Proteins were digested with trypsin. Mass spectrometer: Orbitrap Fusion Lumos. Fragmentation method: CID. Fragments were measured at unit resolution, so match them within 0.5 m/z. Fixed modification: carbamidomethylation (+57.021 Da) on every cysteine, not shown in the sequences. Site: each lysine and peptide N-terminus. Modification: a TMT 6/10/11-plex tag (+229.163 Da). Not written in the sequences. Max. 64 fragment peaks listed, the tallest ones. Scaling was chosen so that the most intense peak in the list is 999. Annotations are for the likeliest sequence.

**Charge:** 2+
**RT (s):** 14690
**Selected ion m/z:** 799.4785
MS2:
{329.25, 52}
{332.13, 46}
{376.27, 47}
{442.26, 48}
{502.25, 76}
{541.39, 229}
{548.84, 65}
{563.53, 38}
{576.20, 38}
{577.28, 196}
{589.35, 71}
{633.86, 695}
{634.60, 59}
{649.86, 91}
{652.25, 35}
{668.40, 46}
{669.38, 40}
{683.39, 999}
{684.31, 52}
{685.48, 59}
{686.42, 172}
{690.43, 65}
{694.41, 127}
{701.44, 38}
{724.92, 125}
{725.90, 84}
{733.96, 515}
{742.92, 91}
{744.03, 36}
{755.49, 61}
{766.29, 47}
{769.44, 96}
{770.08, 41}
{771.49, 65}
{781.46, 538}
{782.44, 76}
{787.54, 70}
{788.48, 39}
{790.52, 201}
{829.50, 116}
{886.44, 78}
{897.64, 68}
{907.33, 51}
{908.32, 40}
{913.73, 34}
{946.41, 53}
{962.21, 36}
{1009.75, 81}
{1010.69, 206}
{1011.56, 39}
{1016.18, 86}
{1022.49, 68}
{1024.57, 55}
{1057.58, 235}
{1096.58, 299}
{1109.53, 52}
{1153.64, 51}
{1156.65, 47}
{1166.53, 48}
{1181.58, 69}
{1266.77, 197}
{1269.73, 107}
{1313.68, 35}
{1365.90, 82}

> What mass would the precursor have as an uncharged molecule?
By the relation M = (m/z − 1.00728) × 2, M is 1596.942 Da.

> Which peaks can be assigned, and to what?
332.13 -> y3, 502.25 -> y5, 769.44 -> y8, 897.64 -> y10, 1057.58 -> y11, 1156.65 -> y12, 1269.73 -> y13, 329.25 -> b1, 442.26 -> b2, 541.39 -> b3, 701.44 -> b4, 829.50 -> b6, 886.44 -> b7, 1096.58 -> b9, 1153.64 -> b10, 1266.77 -> b11, 1365.90 -> b12, 694.41 -> y7-H2O, 683.39 -> b4-H2O, 790.52 -> parent-H2O^2+, 684.31 -> b4-H2O iso1

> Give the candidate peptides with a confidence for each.
VLVCGAGPIGIVTL
Conf.: very high, 99%

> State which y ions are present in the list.
y3, y5, y8, y10, y11, y12 and y13.

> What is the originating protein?
Sorbitol dehydrogenase (Sord, P27867), residues 176 to 189.

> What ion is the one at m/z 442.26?
The ion b2 gives the peak at m/z 442.26; it corresponds to the first 2 residues (VL), charge 1+.

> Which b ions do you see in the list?
b1, b2, b3, b4, b6, b7, b9, b10, b11 and b12.